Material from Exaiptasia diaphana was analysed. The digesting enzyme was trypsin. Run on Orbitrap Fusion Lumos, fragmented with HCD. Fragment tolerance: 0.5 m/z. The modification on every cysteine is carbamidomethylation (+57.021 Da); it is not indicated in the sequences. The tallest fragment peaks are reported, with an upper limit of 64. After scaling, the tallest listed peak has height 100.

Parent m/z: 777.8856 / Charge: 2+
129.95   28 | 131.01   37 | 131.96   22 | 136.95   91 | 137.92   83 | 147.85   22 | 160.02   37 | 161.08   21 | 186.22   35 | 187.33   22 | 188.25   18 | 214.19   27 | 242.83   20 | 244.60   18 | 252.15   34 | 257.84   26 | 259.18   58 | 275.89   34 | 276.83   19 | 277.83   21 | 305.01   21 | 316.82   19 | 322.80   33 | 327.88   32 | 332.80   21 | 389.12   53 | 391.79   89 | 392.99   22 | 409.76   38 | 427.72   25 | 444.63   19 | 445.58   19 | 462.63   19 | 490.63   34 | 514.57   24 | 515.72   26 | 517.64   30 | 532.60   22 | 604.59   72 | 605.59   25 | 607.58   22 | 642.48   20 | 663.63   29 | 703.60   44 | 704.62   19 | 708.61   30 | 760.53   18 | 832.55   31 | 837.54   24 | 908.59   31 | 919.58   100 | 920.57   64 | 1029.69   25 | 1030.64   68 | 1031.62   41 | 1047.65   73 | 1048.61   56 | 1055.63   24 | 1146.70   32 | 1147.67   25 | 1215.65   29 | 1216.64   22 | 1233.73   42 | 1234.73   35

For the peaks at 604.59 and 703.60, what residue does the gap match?
The separation is 99.01, consistent with valine (V) at residue mass 99.07.

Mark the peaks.
- y(5), 604.59
- y(6) +V, 703.60
- y(7) +E, 832.55
- y(8) +S, 919.58
- y(9) +Q, 1047.65
- y(10) +V, 1146.70
- y(11) +S, 1233.73
- y(9)-H2O, 1029.69
- y(5) iso1, 605.59
- y(6) iso1, 704.62
- y(8) iso1, 920.57
- y(9) iso1, 1048.61
- y(10) iso1, 1147.67
- y(11) iso1, 1234.73

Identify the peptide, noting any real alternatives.
SAYSVQSEVSEIQK
Estimated probability: 0.99